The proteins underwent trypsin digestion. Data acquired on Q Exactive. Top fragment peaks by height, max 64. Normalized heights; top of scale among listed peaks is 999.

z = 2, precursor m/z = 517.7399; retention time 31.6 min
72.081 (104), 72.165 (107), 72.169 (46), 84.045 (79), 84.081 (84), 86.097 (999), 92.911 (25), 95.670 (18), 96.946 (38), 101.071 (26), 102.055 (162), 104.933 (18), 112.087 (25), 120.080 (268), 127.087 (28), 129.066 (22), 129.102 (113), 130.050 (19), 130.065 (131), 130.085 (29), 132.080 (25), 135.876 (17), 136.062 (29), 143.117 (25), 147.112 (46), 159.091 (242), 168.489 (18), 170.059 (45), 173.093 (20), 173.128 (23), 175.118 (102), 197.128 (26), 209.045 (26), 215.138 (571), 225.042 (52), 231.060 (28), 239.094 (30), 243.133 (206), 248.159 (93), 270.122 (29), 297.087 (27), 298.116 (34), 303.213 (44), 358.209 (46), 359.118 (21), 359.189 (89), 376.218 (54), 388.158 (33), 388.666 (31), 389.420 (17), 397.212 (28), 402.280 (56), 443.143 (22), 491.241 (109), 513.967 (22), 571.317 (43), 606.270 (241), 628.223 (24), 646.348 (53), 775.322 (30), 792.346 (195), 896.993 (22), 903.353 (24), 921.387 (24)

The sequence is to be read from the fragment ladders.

Precursor at m/z 517.7399 and 2+, hence neutral mass 1033.465 Da.

Reading from the C-terminal end, the y series starts at water plus a proton (19.018):
y1 147.112: +128.094 = K
y2 248.159: +101.047 = T
y3 376.218: +128.059 = Q
y4 491.241: +115.023 = D
y5 606.270: +115.029 = maybe D
y6 792.346: +186.076 = W
y7 921.387: +129.041 = E
Beyond the last y ion, up to the whole peptide (MH+): 113.09 = L/I

The steps fix LEW[115.029]DQTK, where a mass stands for residues that they leave open. L is written for L/I.

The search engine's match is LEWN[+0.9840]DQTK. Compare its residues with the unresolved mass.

Gap 115.029 -> N[+0.9840] (115.027)
Total: 1033.472 Da calculated, 1033.465 Da from the precursor.

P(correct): 99%
Matched peaks: imm. E-H2O at 84.045, imm. K-NH3 at 84.081, imm. L/I at 86.097, imm. Q at 101.071, imm. E at 102.055, y1-H2O at 129.102, y1-NH3 at 130.085, y1 at 147.112, imm. W at 159.091, a2 at 215.138, internal N[+0.9840]D at 231.060, b2 at 243.133, y2 at 248.159, y3-H2O at 358.209, internal N[+0.9840]DQ at 359.118, y3-NH3 at 359.189, y3 at 376.218, y4 at 491.241, y5 at 606.270, y6-NH3 at 775.322, y6 at 792.346, y7 at 921.387